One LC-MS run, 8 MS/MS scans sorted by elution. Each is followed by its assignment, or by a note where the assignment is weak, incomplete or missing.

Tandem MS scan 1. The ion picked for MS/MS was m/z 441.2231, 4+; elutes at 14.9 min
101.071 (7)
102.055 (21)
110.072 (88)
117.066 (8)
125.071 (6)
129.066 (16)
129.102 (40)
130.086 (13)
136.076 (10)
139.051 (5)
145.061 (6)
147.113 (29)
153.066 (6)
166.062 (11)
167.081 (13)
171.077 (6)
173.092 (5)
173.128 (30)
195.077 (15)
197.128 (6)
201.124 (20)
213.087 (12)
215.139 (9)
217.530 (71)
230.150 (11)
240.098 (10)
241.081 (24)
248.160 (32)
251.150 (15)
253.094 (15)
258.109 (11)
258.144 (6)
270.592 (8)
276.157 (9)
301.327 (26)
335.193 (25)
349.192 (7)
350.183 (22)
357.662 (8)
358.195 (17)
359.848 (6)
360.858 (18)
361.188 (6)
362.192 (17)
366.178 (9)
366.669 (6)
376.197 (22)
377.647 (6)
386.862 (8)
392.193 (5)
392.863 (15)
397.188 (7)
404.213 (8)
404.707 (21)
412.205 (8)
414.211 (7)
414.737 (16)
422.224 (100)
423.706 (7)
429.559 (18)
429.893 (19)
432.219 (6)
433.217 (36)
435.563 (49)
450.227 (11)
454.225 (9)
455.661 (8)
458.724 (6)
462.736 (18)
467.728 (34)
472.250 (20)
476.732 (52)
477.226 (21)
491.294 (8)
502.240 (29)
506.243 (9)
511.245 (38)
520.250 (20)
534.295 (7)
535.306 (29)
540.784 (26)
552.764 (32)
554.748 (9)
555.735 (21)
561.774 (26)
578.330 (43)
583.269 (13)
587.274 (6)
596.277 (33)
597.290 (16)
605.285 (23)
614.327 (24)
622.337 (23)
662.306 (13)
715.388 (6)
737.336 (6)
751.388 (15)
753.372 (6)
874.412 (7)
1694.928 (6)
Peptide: QRISQ[Deamidated]HGGSSTSLSSTK
Reliability: 75%
Other candidates: Q[Deamidated]RISQHGGSSTSLSSTK (confidence 20%)
Source protein: Serine/threonine-protein kinase DCLK1 (Dclk1, Q9JLM8); Neutral mass: 1760.863 Da
Identified fragments (first sequence):
147.113	y1
248.160	y2
335.193	y3
422.224	y4
535.306	y5
622.337	y6
362.192	y7^2
506.243	y11^2
614.327	b5
751.388	b6
376.197	b6^2
404.707	b7^2
433.217	b8^2
476.732	b9^2
520.250	b10^2
129.102	y1-H2O
130.086	y1-NH3
230.150	y2-H2O
404.213	y4-H2O
597.290	b5-NH3
467.728	b9-H2O^2
511.245	b10-H2O^2
561.774	b11-H2O^2
605.285	b12-H2O^2
101.071	a1
117.066	int GS-CO
145.061	int GS
173.128	int IS-CO
201.124	int IS
110.072	imm(H)

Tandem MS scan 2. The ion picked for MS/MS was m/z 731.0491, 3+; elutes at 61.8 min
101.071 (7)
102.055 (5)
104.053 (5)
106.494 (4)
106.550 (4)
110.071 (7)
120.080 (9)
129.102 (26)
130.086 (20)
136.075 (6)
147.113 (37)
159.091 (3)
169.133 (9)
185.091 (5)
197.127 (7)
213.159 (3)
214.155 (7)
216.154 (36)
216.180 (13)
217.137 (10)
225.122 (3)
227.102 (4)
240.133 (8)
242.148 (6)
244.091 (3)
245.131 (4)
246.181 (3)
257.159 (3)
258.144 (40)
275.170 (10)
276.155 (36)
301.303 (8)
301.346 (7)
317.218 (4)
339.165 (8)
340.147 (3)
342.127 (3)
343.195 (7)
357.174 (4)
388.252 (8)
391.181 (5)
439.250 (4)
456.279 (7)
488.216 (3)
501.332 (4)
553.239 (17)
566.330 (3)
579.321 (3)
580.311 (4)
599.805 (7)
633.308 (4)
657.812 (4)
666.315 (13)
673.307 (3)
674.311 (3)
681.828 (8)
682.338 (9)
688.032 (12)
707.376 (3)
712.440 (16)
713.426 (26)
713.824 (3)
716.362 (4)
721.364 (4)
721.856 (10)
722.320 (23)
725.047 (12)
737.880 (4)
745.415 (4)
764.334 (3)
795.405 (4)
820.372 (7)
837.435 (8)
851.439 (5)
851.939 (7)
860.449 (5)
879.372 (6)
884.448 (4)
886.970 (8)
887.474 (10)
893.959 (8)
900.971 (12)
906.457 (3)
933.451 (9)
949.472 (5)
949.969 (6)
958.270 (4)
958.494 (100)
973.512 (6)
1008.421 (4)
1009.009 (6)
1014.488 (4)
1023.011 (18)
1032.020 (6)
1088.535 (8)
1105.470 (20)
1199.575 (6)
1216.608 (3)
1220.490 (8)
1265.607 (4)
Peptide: Q[Deamidated]MRQGAFLVNTARGGLVDEK
Reliability: 45%
Other candidates: QMRQ[Deamidated]GAFLVNTARGGLVDEK (confidence 40%); anything else (confidence 15%)
Source protein: C-terminal-binding protein 1 (Ctbp1, O88712); Neutral mass: 2190.125 Da
Identified fragments (first sequence):
147.113	y1
276.155	y2
391.181	y3
580.311	y11^2
688.032	y19^3
673.307	b6
820.372	b7
933.451	b8
737.880	b13^2
851.439	b16^2
900.971	b17^2
958.494	b18^2
1023.011	b19^2
129.102	y1-H2O
130.086	y1-NH3
258.144	y2-H2O
949.472	b18-H2O^2
949.969	b18-NH3^2
1014.488	b19-NH3^2
102.055	a1
725.047	parent-H2O^3
101.071	imm(Q)
104.053	imm(M)
120.080	imm(F)
851.939	b16^2 iso1

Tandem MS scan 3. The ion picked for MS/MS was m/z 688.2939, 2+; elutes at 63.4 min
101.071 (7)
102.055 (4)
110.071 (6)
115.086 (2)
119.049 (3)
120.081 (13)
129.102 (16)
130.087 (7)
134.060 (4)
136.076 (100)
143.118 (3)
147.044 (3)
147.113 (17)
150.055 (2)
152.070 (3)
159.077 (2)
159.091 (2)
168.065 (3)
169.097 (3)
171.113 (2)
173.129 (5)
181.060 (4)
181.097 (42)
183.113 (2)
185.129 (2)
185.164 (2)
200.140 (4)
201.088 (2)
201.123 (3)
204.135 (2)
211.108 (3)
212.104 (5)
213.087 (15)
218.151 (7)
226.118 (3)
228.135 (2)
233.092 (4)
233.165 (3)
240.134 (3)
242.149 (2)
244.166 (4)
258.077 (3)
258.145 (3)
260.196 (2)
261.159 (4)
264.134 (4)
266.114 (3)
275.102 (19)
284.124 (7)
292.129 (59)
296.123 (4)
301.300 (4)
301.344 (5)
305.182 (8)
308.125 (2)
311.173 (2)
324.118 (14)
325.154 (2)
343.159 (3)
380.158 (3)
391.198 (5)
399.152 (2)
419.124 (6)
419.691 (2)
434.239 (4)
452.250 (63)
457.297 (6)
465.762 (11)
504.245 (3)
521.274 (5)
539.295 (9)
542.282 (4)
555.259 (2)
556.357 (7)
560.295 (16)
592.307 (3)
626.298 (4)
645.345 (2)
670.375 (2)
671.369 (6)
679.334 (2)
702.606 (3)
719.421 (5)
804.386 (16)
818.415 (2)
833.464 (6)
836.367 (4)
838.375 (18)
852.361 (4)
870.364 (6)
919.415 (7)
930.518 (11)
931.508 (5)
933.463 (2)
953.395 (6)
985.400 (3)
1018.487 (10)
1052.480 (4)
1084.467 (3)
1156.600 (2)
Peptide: none found
Neutral mass: 1374.573 Da

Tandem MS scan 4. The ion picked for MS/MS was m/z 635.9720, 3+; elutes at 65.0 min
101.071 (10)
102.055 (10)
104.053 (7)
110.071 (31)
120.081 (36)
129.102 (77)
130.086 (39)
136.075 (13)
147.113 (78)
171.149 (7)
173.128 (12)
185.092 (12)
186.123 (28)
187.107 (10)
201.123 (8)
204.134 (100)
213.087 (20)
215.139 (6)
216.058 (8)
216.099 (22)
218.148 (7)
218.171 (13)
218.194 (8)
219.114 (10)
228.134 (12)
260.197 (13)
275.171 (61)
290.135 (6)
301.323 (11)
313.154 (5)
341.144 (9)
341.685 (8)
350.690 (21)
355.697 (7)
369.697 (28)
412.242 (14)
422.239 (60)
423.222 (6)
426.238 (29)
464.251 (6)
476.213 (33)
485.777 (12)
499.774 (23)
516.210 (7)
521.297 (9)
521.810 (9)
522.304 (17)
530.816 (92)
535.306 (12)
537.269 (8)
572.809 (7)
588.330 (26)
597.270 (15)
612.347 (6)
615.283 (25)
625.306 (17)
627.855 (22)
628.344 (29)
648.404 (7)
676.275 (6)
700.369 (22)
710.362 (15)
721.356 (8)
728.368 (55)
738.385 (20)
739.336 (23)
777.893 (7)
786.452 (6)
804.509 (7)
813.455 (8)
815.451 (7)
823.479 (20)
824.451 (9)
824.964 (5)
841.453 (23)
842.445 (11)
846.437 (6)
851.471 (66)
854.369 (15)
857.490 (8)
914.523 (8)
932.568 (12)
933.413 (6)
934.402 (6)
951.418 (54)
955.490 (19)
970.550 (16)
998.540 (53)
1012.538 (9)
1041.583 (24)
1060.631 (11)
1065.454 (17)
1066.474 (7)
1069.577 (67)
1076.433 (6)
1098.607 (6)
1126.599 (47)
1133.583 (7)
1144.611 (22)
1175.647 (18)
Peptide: ENRQSIINPDW[Oxidation]NFEK
Reliability: 90%
Other candidates: none
Precursor mass error: -3.9 ppm; Matched intensity: 31%; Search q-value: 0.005; Source protein: Vesicle-fusing ATPase (Nsf, P46460); Neutral mass: 1904.894 Da
Identified fragments:
147.113	y1
423.222	y3
537.269	y4
739.336	y5
854.369	y6
951.418	y7
476.213	y7^2
1065.454	y8
615.283	b5
728.368	b6
841.453	b7
955.490	b8
129.102	y1-H2O
130.086	y1-NH3
933.413	y7-H2O
934.402	y7-NH3
597.270	b5-H2O
710.362	b6-H2O
102.055	a1
216.099	a2
700.369	a6
813.455	a7
676.275	int PDW[Oxidation]NF
101.071	imm(Q)
120.081	imm(F)

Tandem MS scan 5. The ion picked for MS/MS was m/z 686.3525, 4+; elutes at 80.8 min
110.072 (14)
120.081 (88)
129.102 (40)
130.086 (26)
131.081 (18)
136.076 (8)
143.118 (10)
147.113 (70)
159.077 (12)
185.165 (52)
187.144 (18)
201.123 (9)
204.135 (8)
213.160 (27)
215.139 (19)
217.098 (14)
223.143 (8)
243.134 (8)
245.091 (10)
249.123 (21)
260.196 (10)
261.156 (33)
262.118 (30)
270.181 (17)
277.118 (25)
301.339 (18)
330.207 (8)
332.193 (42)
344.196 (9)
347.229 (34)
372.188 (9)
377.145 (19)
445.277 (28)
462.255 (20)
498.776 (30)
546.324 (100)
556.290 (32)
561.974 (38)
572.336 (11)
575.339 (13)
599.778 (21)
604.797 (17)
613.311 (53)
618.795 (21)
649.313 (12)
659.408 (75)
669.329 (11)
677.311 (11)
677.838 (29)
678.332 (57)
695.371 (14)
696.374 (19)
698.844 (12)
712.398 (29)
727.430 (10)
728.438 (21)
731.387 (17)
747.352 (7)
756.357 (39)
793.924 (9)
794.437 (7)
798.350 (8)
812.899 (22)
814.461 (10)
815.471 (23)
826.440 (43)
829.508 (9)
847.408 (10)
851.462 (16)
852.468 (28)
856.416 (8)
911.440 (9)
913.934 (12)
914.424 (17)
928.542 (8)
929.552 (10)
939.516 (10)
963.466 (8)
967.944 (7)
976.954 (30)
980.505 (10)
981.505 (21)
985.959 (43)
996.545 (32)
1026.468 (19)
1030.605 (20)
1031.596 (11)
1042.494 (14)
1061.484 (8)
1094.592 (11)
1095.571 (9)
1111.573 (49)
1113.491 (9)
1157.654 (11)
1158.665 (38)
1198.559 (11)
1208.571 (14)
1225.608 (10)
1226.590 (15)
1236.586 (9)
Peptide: SADTQSISRN[Deamidated]HVVDISDSGLITIAGGK
Reliability: 85%
Other candidates: SADTQ[Deamidated]SISRNHVVDISDSGLITIAGGK (confidence 10%)
Precursor mass error: -0.8 ppm; Matched intensity: 34%; Source protein: Glycerol-3-phosphate dehydrogenase, mitochondrial (Gpd2, Q64521); Neutral mass: 2741.381 Da
Identified fragments (first sequence):
147.113	y1
204.135	y2
261.156	y3
131.081	y3^2
332.193	y4
445.277	y5
223.143	y5^2
546.324	y6
659.408	y7
330.207	y7^2
829.508	y9
159.077	b2
1061.484	b10
599.778	b11^2
649.313	b12^2
698.844	b13^2
756.357	b14^2
812.899	b15^2
856.416	b16^2
913.934	b17^2
985.959	b19^2
1042.494	b20^2
129.102	y1-H2O
130.086	y1-NH3
747.352	b14-H2O^2
847.408	b16-H2O^2
976.954	b19-H2O^2
110.072	imm(H)

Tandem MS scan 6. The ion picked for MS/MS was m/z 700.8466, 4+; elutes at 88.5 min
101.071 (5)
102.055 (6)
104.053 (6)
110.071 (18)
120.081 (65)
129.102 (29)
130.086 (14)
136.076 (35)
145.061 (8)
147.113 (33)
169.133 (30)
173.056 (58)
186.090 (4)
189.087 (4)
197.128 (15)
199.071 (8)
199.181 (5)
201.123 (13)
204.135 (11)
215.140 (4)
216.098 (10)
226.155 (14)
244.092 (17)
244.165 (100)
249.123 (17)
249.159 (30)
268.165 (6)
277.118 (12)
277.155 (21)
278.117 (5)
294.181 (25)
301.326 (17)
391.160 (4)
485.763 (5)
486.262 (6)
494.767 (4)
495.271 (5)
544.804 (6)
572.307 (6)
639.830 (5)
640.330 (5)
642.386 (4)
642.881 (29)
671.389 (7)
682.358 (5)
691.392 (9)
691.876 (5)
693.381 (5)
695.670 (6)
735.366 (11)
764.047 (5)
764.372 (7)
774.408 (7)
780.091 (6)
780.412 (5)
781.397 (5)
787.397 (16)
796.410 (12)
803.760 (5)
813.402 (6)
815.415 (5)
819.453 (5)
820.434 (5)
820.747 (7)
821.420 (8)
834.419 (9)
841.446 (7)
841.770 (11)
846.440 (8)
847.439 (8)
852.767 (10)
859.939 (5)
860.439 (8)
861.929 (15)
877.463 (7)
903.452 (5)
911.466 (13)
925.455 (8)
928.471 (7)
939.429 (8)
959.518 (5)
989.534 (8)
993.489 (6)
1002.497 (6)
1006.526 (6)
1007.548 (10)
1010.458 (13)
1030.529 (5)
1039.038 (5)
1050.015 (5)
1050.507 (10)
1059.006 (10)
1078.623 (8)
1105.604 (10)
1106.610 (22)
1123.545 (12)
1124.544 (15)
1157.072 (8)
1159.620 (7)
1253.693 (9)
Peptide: DGAPVATNAFHSPRWGGIMVYNVDPK at M+1
Reliability: 85%
Other candidates: DGAPVATN[Deamidated]AFHSPRWGGIMVYNVDPK (confidence 5%)
Matched intensity: 41%; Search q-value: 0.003; Source protein: GPI-anchor transamidase component PIGS (Pigs, Q6PD26); Neutral mass: 2799.357 Da (M+1 peak)
Identified fragments (first sequence):
147.113	y1
244.165	y2
572.307	y5
735.366	y6
859.939	y15^2
928.471	y16^2
787.397	y21^3
852.767	y23^3
639.830	y23^4
173.056	b2
244.092	b3
129.102	y1-H2O
130.086	y1-NH3
226.155	y2-H2O
993.489	y17-NH3^2
145.061	a2
216.098	a3
268.165	int APV
104.053	imm(M)
110.071	imm(H)
120.081	imm(F)
136.076	imm(Y)
860.439	y15^2 iso1

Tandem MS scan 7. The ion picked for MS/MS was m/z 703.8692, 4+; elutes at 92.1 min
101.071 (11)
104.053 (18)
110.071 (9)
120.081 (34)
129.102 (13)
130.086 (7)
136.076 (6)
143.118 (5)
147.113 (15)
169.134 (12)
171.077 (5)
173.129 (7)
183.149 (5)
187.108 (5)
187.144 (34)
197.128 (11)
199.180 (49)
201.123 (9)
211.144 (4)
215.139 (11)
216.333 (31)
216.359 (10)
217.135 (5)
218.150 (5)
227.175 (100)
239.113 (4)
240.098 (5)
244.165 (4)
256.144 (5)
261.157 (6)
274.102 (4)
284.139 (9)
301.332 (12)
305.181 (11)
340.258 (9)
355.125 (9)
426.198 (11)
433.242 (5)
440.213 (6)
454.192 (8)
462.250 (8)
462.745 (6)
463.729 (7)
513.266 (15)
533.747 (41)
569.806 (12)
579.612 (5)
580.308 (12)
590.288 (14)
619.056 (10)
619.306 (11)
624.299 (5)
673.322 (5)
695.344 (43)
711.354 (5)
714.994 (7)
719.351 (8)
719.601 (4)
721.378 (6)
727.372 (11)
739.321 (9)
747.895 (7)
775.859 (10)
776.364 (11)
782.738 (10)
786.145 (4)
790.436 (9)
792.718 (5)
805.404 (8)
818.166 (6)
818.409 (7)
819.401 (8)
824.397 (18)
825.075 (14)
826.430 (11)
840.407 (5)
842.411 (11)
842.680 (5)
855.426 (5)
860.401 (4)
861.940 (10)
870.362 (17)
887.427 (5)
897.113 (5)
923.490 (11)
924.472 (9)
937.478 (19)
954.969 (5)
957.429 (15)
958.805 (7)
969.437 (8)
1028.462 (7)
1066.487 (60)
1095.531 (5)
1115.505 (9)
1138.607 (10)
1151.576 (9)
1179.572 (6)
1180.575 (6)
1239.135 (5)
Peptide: LLLPWLEARIHEGCEEPATHN[Deamidated]ALAK
Reliability: 80%
Other candidates: anything else (confidence 20%)
Neutral mass: 2811.448 Da
Identified fragments:
147.113	y1
218.150	y2
826.430	y8
923.490	y9
462.250	y9^2
1095.531	y20^2
792.718	y21^3
825.075	y22^3
619.056	y22^4
227.175	b2
340.258	b3
129.102	y1-H2O
130.086	y1-NH3
201.123	y2-NH3
1179.572	y21-H2O^2
199.180	a2
110.071	imm(H)
619.306	y22^4 iso1

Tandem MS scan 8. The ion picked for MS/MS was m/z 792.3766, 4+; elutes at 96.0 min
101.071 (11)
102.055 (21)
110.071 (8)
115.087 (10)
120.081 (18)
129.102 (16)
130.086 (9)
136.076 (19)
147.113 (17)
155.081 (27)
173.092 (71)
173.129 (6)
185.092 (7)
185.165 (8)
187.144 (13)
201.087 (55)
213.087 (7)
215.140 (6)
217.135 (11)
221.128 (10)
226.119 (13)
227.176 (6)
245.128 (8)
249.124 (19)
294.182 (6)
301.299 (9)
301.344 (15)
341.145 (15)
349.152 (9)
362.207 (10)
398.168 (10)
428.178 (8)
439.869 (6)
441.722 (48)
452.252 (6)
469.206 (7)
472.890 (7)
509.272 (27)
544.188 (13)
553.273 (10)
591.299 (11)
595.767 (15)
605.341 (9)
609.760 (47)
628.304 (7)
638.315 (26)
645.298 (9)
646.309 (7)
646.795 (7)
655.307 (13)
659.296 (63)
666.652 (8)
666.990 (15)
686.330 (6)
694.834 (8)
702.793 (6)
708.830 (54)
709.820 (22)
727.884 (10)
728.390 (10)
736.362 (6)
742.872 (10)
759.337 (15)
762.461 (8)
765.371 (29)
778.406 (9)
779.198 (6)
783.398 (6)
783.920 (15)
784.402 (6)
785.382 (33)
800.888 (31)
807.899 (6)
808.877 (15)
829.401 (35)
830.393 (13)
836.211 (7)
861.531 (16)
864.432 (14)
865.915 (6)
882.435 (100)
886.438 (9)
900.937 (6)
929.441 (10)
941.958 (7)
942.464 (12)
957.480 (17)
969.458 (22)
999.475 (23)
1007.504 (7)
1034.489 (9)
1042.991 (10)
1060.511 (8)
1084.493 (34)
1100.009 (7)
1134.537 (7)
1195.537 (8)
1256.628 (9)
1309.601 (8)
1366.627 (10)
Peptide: AEPDESN[Deamidated]ARYFHVVIAGPQDSPFEGGTFK
Reliability: 85%
Other candidates: anything else (confidence 15%)
Precursor mass error: +2.9 ppm; Matched intensity: 44%; Source protein: Ubiquitin-conjugating enzyme E2 N (Ube2n, P61089); Neutral mass: 3165.477 Da
Identified fragments:
147.113	y1
294.182	y2
452.252	y4
509.272	y5
638.315	y6
785.382	y7
882.435	y8
441.722	y8^2
1084.493	y10
1309.601	y12
655.307	y12^2
1366.627	y13
201.087	b2
759.337	b13^2
808.877	b14^2
900.937	b16^2
929.441	b17^2
129.102	y1-H2O
130.086	y1-NH3
864.432	y8-H2O
1195.537	y11-NH3
646.795	y12-NH3^2
173.092	a2
226.119	int AGP
341.145	int PQD
398.168	int GPQD
428.178	int PQDS
544.188	int PDESN[Deamidated]
101.071	imm(Q)
102.055	imm(E)
110.071	imm(H)
120.081	imm(F)
136.076	imm(Y)

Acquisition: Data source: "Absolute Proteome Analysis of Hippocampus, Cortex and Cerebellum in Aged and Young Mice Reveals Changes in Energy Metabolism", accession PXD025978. Source organism: Mus musculus. Conditions of this sample: strain: C57BL/10J; extract: SDS lysate, MED FASP LysC and trypsin digest. Digest: trypsin. For these measurements the instrument was Q Exactive HF and fragmentation was done by HCD.